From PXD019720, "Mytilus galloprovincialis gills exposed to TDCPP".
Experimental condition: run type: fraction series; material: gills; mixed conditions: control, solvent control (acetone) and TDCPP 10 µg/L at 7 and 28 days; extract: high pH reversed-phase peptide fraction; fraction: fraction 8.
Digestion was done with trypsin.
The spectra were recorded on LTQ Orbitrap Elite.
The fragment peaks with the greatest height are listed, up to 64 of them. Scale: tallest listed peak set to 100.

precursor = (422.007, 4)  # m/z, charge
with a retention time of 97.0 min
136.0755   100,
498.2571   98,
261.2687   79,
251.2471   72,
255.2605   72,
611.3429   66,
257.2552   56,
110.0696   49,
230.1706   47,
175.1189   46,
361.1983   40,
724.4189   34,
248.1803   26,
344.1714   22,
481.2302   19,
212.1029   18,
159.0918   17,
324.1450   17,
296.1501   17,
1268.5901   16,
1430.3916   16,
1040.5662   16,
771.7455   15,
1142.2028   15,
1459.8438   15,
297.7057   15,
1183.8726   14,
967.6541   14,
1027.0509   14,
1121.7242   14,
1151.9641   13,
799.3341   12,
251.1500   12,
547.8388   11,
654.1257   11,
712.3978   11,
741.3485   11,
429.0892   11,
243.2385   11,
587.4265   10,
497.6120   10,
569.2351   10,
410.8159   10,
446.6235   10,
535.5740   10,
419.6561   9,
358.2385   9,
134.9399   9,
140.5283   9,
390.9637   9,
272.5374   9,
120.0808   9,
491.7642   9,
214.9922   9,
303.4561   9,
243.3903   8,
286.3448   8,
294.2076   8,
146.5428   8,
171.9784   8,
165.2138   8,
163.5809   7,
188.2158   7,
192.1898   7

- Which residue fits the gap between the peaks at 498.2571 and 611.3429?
  The residue matching the gap of 113.0858 is leucine or isoleucine (L/I), residue mass 113.0841.

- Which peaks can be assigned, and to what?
  y1	175.1189
y2	361.1983
y3	498.2571
y4	611.3429
y5	724.4189
b1	587.4265
y2-NH3	344.1714
y3-NH3	481.2302
immonium H	110.0696
immonium Y	136.0755
immonium W	159.0918
tag ion	230.1706

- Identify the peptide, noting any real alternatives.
  [+229.1629]-K[+229.1629]PNYLLHWR [confident]

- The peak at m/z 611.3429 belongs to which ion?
  m/z 611.3429 is due to y4, that is, the last 4 residues (LHWR), charge 1+.

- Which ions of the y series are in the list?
  y1, y2, y3, y4 and y5.

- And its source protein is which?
  PBZ-type domain-containing protein (MGAL_10B003365, A0A8B6FST6), residues 201 to 209.